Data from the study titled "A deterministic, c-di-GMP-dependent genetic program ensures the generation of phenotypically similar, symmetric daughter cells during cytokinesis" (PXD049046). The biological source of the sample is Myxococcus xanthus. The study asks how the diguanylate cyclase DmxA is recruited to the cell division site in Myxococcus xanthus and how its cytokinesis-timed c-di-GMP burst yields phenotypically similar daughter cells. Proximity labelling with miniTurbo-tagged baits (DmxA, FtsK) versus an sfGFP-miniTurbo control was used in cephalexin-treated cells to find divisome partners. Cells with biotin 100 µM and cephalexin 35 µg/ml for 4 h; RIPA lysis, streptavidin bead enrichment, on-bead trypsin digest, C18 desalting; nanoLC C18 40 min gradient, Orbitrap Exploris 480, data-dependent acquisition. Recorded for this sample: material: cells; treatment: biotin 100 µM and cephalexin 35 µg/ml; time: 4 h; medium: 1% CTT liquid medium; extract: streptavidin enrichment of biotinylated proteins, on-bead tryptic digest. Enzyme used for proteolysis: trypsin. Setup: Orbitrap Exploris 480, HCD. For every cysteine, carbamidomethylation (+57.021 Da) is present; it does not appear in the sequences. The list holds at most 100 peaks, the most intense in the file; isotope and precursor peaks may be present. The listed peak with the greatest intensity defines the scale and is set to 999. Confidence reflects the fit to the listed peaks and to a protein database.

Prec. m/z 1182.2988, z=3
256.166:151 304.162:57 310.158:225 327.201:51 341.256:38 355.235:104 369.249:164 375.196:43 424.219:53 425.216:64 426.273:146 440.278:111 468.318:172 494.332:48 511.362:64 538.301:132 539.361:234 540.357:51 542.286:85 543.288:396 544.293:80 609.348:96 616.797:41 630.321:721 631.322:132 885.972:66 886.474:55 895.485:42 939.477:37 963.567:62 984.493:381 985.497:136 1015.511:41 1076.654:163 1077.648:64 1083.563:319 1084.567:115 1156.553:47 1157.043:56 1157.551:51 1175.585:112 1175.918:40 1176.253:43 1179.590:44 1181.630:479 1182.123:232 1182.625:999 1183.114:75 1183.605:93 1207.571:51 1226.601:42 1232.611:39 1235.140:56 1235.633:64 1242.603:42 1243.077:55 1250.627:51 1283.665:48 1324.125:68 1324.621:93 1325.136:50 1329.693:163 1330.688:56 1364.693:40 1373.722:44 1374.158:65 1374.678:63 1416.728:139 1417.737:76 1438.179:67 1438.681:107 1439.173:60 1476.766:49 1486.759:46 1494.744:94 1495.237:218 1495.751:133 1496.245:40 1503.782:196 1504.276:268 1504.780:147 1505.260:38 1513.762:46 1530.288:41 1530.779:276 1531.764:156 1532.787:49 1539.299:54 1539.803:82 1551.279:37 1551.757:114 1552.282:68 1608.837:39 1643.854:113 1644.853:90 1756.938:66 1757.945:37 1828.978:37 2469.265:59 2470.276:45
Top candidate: ALALVAPAGAQLPEAENTALLNSFVVK[Biotin]SPAEAR
Confidence in the match: good, 90%
Chemical formula: C158H258N42O48S
Theoretical neutral mass: 3543.8759 Da
Explained intensity: 56%
Cleavages seen: 16 of 32
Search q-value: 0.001
Fragment annotation: b3+ (256.166) | a4+ (341.256) | internal-ALVA (355.235) | b4+ (369.249) | y3+ (375.196) | internal-PAGAQ (425.216) | b5+ (468.318) | a6+ (511.362) | internal-PAGAQL (538.301) | b6+ (539.361) | y8++ (542.286) | y5+ (543.288) | y5+ 13C (544.293) | y6+ (630.321) | y6+ 13C (631.322) | b11+ (963.567) | y7+ (984.493) | y7+ 13C (985.497) | b12+ (1076.654) | b12+ 13C (1077.648) | y8+ (1083.563) | y8+ 13C (1084.567) | y21-NH3++ (1226.601) | y21++ (1235.140) | y21++ 13C (1235.633) | y10+ (1329.693) | y10+ 13C (1330.688) | y11+ (1416.728) | y11+ 13C (1417.737) | y27-H2O++ (1494.744) | y27-NH3++ (1495.237) | y27-NH3++ 13C (1495.751) | y27-NH3++ 13C2 (1496.245) | y27++ (1503.782) | y27++ 13C (1504.276) | y27++ 13C2 (1504.780) | y12-NH3+ (1513.762) | y28-H2O++ (1530.288) | y12+ (1530.779) | y28++ (1539.299) | y28++ 13C (1539.803) | y13+ (1643.854) | y13+ 13C (1644.853) | y14+ (1756.938) | y14+ 13C (1757.945) | y21+ (2469.265) | y21+ 13C (2470.276)